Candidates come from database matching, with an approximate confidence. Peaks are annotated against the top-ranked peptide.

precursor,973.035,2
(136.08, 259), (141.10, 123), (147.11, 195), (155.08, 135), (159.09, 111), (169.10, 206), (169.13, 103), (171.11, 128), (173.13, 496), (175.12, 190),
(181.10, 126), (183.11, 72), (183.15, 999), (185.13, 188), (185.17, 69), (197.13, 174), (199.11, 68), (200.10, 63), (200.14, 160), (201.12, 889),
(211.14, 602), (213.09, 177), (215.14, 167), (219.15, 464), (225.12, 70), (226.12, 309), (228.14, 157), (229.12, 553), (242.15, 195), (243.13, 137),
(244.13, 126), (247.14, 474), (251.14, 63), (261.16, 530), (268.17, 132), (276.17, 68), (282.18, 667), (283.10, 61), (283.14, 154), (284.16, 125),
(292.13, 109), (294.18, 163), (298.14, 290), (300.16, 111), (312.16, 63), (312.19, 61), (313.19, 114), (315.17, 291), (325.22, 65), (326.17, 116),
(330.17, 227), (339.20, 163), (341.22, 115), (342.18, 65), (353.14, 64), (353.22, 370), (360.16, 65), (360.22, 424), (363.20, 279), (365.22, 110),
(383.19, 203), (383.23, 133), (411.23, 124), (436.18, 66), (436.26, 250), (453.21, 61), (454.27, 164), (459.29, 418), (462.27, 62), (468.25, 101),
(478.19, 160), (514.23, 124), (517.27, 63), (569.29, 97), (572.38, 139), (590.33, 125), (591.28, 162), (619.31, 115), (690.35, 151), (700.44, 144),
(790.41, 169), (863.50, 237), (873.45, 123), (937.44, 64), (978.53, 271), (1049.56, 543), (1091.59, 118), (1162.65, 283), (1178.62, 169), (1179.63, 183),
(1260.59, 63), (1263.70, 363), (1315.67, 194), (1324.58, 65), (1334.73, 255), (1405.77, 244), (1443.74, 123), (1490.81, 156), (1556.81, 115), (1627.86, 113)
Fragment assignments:
147.11	y1
261.16	y2
360.22	y3
459.29	y4
572.38	y5
700.44	y7
863.50	y8
978.53	y9
1049.56	y10
1162.65	y11
1263.70	y12
1334.73	y13
1405.77	y14
229.12	b2
330.17	b3
244.13	y2-NH3
312.16	b3-H2O
201.12	a2
242.15	int. GAI
282.18	int. PIA
292.13	int. YGA
294.18	int. LTP-H2O
300.16	int. IAD
312.19	int. LTP
313.19	int. VVN
341.22	int. GAIV
353.22	int. PIAA
383.23	int. TPIA
454.27	int. PIAAT
136.08	Imm-Y
Suggested sequence: DLTPIAATIADYGAIVVNK
Certainty: 0.99
Mods: none; Elemental formula: C88H145N21O28; Calculated monoisotopic mass: 1944.0568 Da; Share of listed intensity explained: 42%; Protein: Exported protein (VSAL_I2192, B6EIK7); Residues: 117-135; Species: Aliivibrio salmonicida; Observed mass: 1944.055 Da; Order not shown by the fragments: D1-L2, P4-I5, G13-A14

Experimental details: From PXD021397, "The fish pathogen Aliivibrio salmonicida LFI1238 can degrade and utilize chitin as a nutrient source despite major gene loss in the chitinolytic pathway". Sample origin: Aliivibrio salmonicida LFI1238. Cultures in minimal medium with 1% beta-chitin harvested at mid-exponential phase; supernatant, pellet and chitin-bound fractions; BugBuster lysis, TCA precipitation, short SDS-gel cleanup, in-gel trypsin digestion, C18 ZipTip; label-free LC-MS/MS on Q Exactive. Sample conditions: strain: LFI1238; medium: minimal medium with 1% beta-chitin as sole carbon source; time: mid-exponential phase. enzyme=trypsin. Acquired on Q Exactive with HCD.